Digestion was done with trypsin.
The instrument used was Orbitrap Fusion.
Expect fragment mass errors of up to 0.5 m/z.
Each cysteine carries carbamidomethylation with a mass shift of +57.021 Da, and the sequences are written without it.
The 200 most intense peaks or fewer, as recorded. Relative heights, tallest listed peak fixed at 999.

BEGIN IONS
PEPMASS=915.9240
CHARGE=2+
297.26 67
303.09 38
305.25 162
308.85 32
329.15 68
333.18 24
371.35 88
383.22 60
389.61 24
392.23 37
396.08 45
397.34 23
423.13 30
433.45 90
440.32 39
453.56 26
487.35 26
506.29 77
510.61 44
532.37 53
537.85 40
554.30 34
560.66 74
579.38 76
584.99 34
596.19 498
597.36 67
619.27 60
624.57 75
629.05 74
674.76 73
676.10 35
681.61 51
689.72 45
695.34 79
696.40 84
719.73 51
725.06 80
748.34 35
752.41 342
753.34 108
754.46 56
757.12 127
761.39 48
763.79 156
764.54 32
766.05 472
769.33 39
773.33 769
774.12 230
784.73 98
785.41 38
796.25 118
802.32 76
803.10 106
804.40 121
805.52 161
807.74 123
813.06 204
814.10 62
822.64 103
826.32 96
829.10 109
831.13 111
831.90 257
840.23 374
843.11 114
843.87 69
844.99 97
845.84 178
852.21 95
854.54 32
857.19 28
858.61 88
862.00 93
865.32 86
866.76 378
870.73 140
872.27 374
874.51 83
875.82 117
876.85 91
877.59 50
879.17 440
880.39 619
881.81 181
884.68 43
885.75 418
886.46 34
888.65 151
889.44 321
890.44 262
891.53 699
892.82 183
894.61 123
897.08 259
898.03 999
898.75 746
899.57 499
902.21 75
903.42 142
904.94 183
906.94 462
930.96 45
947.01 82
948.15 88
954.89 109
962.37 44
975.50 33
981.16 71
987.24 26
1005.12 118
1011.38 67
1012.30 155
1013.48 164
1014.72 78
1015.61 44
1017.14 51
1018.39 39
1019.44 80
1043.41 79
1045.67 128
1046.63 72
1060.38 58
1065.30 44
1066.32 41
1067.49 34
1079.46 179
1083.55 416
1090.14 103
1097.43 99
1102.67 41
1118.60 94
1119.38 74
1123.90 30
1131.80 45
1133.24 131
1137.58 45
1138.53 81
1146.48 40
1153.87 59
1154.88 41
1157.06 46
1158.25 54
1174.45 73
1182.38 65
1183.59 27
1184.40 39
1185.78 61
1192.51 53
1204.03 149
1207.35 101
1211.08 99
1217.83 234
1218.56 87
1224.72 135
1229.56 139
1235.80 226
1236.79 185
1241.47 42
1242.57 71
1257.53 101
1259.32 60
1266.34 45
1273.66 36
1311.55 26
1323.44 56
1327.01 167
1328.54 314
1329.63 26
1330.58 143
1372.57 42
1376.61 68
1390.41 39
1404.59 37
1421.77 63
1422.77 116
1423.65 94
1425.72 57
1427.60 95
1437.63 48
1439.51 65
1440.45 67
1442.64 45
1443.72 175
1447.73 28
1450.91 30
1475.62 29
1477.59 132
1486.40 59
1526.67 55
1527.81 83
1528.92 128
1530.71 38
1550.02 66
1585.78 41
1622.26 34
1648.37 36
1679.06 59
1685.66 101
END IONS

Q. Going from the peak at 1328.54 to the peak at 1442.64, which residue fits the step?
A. Gap of 114.10 observed, consistent with residue mass 114.04 for asparagine (N).

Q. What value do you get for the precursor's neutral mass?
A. Subtract 1.00728 from the m/z and multiply the result by 2: 1829.833 Da.

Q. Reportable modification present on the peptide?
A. Yes, the peptide has oxidation on M10 and oxidation on M15.

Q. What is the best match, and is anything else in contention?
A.
1. AVMSNSGTAM[+15.9949]LGVGM[+15.9949]STGK, 99%

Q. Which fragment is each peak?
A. 880.39 y(18) 2+, 596.19 y(6), 906.94 precursor-H2O 2+, 1083.55 y(11), 752.41 y(8), 1328.54 y(14), 1079.46 b(11), 305.25 y(3), 831.13 y(17) 2+, 753.34 y(8) isotope, 1118.60 b(12)-H2O, 433.45 y(9) 2+, 371.35 b(4)-H2O, 1218.56 b(13)-NH3, 865.32 y(9), 695.34 y(7), 802.32 b(9)-NH3, 1440.45 b(15) isotope, 597.36 y(6) isotope, 1439.51 b(15), 619.27 a(7), 1526.67 b(16), 1442.64 y(15), 392.23 y(4), 748.34 b(8), 1329.63 y(14) isotope

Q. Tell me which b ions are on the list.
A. b8, b11, b15 and b16.

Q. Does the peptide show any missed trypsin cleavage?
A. The peptide contains none.